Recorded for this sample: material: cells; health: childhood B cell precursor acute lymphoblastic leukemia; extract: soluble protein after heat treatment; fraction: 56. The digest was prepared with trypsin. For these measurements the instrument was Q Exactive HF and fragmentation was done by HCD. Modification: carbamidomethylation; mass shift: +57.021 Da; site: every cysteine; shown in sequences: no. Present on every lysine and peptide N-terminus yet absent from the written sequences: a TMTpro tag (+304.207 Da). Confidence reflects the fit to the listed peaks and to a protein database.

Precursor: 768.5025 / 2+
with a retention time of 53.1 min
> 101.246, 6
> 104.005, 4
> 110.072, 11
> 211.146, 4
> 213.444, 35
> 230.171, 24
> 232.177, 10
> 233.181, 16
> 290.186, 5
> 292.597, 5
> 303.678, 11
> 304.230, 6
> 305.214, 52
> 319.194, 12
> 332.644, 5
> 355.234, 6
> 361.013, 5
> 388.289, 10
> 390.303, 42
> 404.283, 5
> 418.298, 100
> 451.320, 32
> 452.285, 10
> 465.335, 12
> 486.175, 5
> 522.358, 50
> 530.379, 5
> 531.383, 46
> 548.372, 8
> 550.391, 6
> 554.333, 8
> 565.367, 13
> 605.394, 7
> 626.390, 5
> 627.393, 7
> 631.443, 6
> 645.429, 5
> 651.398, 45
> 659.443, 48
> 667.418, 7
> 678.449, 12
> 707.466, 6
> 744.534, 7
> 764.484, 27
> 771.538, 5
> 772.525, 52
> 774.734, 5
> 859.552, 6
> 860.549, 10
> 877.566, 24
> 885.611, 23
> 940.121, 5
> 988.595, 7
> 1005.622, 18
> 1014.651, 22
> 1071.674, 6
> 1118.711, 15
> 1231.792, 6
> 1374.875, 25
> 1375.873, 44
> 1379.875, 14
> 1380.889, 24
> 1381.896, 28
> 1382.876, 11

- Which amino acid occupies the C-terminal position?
  Lysine, symbol K.

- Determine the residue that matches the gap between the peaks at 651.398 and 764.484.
  Gap: 113.086 | Match: leucine or isoleucine (L/I) | Residue mass: 113.084

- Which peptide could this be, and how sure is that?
  LLQLLQ(deam)AK
P(correct): 0.99
Next best: nothing close

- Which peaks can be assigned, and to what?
  451.320 -> y1 +K, 522.358 -> y2 +A, 651.398 -> y3 +Q(deam), 764.484 -> y4 +L, 877.566 -> y5 +L, 1005.622 -> y6 +Q, 1118.711 -> y7 +L, 418.298 -> b1 +L, 531.383 -> b2 +L, 659.443 -> b3 +Q, 772.525 -> b4 +L, 885.611 -> b5 +L, 1014.651 -> b6 +Q(deam), 860.549 -> y5-NH3, 988.595 -> y6-NH3, 390.303 -> a1, 631.443 -> a3, 744.534 -> a4, 355.234 -> int. LQL, 305.214 -> cleaved tag

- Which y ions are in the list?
  y1, y2, y3, y4, y5, y6 and y7.

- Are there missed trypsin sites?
  No site was missed.